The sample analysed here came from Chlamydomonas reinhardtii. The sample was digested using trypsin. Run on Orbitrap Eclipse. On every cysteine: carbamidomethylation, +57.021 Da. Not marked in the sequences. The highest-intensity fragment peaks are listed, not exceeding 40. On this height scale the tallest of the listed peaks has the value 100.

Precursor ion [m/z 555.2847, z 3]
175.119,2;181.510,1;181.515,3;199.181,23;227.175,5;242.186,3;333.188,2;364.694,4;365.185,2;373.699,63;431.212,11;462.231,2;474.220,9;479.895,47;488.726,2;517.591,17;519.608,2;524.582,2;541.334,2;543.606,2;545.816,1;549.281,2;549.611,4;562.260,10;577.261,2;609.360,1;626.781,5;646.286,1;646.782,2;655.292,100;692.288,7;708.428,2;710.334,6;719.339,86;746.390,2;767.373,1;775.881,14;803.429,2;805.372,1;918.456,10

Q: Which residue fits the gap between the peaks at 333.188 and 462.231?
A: The step is 129.043; glutamate (E) has residue mass 129.043 and matches it.

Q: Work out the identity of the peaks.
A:
y1 +R	175.119
y3 +AS	333.188
y4 +E	462.231
y6 +QR	746.390
y6(2+)	373.699
y7(2+) +D	431.212
y8(2+) +D	488.726
y9(2+) +F	562.260
y10(2+) +E	626.781
y11(2+) +G	655.292
y12(2+) +K	719.339
y12(3+)	479.895
y13(2+) +L	775.881
y13(3+)	517.591
b2 +LL	227.175
b5 +KGE	541.334
b7 +FD	803.429
b8 +D	918.456
y6-H2O(2+)	364.694
y6-NH3(2+)	365.185
y11-H2O(2+)	646.286
y11-NH3(2+)	646.782
y12-H2O(2+)	710.334
y13-NH3(2+)	767.373
a2	199.181
parent-H2O(3+)	549.281
parent-NH3(3+)	549.611
int LK	242.186

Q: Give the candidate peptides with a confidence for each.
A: LLKGEFDDQREASR [99%]